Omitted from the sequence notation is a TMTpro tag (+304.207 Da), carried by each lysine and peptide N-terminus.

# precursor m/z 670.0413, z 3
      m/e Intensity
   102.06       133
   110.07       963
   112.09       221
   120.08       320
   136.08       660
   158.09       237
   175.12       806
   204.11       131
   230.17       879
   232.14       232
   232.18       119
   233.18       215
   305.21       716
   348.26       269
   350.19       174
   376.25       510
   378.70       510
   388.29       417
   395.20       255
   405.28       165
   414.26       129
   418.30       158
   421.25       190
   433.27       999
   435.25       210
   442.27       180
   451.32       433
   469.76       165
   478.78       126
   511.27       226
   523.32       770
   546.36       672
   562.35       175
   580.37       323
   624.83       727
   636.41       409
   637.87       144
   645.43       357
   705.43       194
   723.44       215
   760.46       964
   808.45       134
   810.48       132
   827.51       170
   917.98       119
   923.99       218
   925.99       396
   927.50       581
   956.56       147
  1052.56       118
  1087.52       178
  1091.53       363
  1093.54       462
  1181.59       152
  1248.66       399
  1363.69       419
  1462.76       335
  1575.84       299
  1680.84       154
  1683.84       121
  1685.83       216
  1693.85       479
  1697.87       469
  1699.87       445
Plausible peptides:
1. QLVDYEEKYGR: near certain
Mods: only the fixed ones | Elemental formula: C78[13C]14H144N18[15N]4O27 | Calculated monoisotopic mass: 2007.0922 Da | Share of listed intensity explained: 42% | Bond coverage: 9 of 10 | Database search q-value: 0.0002
Fragment ions:
433.27,b1
760.46,b4
175.12,y1
624.83,y7²⁺
305.21,whole tag
546.36,b2
136.08,imm(Y)
1363.69,y8
1248.66,y7
645.43,b3
1462.76,y9
1575.84,y10
395.20,y3
158.09,y1-NH3
232.14,y2
112.09,imm(R-NH3)
827.51,y4
405.28,a1
956.56,y5
102.06,imm(E)
810.48,y4-NH3
414.26,y4²⁺
478.78,y5²⁺
1052.56,b6

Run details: Organism of origin: Mus musculus. Sample conditions: run type: fraction series; material: liver; fraction: 40. Digested with trypsin. Precursors were fragmented using HCD; instrument: Orbitrap Exploris 480.